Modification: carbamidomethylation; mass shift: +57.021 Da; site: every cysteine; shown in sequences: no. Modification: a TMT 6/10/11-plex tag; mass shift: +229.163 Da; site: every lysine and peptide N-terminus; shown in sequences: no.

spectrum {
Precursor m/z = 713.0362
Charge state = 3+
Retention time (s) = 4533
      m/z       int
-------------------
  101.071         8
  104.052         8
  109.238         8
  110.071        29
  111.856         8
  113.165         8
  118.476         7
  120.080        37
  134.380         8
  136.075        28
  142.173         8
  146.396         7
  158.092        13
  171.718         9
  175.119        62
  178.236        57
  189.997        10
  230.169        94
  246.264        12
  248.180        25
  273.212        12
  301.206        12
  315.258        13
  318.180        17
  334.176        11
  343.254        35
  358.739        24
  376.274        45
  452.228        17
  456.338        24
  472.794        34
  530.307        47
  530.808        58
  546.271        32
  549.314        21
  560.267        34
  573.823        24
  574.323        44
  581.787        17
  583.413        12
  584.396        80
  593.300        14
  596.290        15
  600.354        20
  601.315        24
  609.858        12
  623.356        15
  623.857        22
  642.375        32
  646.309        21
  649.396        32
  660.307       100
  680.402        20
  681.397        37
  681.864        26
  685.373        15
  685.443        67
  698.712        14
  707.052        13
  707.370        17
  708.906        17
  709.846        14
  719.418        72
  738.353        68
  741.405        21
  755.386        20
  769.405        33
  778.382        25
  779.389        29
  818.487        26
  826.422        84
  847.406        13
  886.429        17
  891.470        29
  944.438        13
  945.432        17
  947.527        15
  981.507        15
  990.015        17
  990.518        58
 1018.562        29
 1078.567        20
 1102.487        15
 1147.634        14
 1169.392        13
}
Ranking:
1. EREQMSEAEVGIFVQR (confidence 99%)
Molecular formula: C88[13C]4H150N25[15N]O30S | Monoisotopic mass: 2136.0836 Da | Error: +1.5 ppm | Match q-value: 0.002 | Protein match: Enoyl-CoA hydratase domain containing 2 (ECHDC2, A0ABI7ZC36) | Location: 102-117 | Observed mass: 2136.087 Da | Residues whose order the peaks leave open: E1-M5, S6-E7, F13-Q15
Matched peaks: y1 = 175.119, y4 = 549.314, y6 = 719.418, y7 = 818.487, y8 = 947.527, y9 = 1018.562, b5++ = 452.228, b7++ = 560.267, b9++ = 660.307, b10++ = 709.846, b11++ = 738.353, y1-NH3 = 158.092, b4-NH3 = 755.386, b5-NH3 = 886.429, int GIF = 318.180, imm. Q = 101.071, imm. M = 104.052, imm. F = 120.080, whole tag = 230.169

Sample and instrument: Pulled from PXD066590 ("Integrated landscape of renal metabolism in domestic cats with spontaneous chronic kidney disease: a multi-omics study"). Derived from Felis catus. The sample was digested using trypsin. Data were collected on Orbitrap Fusion Lumos.